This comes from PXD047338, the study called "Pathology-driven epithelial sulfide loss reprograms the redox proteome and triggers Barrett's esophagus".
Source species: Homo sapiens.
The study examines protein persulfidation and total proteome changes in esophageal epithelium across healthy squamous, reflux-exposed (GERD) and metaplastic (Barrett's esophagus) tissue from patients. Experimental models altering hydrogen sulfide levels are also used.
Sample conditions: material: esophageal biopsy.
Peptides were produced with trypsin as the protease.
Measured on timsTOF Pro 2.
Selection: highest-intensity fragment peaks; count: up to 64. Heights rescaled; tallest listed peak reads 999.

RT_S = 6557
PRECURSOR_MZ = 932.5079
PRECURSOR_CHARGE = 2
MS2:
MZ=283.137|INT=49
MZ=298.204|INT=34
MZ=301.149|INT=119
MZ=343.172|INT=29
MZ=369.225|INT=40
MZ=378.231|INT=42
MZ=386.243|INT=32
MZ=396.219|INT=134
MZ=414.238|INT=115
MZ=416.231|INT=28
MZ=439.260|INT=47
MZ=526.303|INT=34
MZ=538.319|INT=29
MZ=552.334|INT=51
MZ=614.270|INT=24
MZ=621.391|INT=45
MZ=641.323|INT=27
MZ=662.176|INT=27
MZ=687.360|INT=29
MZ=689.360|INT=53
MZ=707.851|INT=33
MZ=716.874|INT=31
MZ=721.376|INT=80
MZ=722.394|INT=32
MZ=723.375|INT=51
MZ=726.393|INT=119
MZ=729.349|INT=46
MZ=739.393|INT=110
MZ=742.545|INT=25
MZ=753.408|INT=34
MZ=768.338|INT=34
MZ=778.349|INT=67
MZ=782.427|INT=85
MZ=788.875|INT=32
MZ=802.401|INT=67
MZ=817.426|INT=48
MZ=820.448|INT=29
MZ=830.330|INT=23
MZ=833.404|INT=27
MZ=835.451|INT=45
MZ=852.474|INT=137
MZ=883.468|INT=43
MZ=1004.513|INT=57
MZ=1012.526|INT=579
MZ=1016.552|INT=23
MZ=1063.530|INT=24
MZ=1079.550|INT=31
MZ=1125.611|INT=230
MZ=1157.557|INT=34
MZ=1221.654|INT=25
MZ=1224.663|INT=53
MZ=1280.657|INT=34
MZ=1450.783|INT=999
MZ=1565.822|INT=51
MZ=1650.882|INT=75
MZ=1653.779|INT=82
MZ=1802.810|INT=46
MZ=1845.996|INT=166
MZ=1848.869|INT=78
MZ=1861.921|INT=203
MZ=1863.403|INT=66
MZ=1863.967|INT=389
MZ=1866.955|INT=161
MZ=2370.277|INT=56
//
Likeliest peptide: VNSLPEVLPILNSDEPK
Assignment confidence: 0.90
Modified residues: none | Bonds covered: 7 of 16 | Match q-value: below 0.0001 | Protein: Integrin alpha-6 (ITGA6, P23229) | Taxon: Homo sapiens | Neutral mass: 1863.001 Da | Residues the ladder does not order: V1-N2, P5-E6, P9-I10, L11-K17
Peak labels: 802.401: y7, 1012.526: y9, 1125.611: y10, 1224.663: y11, 1450.783: y13, 782.427: y14²⁺, 1650.882: y15, 301.149: b3, 414.238: b4, 739.393: b7, 852.474: b8, 716.874: y13-H2O²⁺, 817.426: y15-NH3²⁺, 283.137: b3-H2O, 396.219: b4-H2O, 721.376: b7-H2O, 835.451: b8-NH3